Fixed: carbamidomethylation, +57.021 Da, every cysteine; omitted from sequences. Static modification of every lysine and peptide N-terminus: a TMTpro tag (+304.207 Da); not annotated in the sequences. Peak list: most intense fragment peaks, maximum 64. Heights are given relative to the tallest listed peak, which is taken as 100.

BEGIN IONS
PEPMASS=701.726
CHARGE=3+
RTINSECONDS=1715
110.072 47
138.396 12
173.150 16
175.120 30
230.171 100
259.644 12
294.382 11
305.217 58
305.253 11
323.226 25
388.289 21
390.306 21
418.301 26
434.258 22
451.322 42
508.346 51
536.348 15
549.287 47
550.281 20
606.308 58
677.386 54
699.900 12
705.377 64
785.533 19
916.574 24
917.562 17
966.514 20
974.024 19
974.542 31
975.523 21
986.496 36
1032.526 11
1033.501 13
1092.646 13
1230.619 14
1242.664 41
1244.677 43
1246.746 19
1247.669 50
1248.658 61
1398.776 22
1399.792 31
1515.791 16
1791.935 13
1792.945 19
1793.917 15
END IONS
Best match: EDGVPDDMKGK [almost certain, 99%]
Bond coverage: 7 of 10
Protein match: Triple functional domain protein (Trio, Q0KL02)
Protein's organism: Mus musculus
Precursor neutral mass: 2102.156 Da
Order not fixed by the main ion series: P5-D7, M8-K9
Fragment assignments: 305.217: tag ion, 434.258: b1, 451.322: y1, 508.346: y2, 536.348: y4^2, 549.287: b2, 606.308: b3, 677.386: a4, 699.900: y7^2, 705.377: b4

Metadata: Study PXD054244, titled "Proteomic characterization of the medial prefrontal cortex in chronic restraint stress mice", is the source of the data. Organism: Mus musculus. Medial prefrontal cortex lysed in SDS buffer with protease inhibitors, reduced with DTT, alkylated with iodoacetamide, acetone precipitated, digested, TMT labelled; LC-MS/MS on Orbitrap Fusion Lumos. Experimental condition: material: medial prefrontal cortex. Proteolysis: trypsin. Run on Orbitrap Fusion Lumos.